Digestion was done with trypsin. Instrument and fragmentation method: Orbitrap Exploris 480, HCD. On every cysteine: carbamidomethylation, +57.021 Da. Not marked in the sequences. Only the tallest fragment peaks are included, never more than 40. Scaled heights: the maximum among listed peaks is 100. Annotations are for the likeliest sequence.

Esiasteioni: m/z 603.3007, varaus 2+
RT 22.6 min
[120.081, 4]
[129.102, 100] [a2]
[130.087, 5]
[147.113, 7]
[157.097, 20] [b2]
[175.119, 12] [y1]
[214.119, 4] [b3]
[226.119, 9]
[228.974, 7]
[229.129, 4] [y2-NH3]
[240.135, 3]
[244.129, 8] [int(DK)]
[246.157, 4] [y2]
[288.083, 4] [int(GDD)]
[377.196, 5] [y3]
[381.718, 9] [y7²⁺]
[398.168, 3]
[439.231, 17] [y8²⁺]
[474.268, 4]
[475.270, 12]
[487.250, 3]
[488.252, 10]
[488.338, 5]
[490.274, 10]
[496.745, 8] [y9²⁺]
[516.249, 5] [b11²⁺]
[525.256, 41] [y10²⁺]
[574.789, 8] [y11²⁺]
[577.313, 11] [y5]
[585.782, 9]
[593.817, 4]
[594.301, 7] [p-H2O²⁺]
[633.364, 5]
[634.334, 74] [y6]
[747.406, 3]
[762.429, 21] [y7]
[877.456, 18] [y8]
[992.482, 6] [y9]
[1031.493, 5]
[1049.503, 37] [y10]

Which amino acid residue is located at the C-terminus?
The residue is arginine (R).

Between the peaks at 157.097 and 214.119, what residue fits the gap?
Gap 57.022: glycine (G), residue mass 57.021.

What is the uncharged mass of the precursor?
Take the m/z, subtract 1.00728, multiply what remains by 2, and you get 1204.587 Da.

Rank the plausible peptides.
#1 GVGDDKGSLMAR, probability 0.99

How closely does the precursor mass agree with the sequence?
The computed m/z is 603.3008; the error is therefore -0.1 ppm.

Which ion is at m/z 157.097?
That peak, m/z 157.097, is b2: the first 2 residues (GV), charge 1+.

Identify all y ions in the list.
y1, y2, y3, y5, y6, y7, y8, y9, y10 and y11.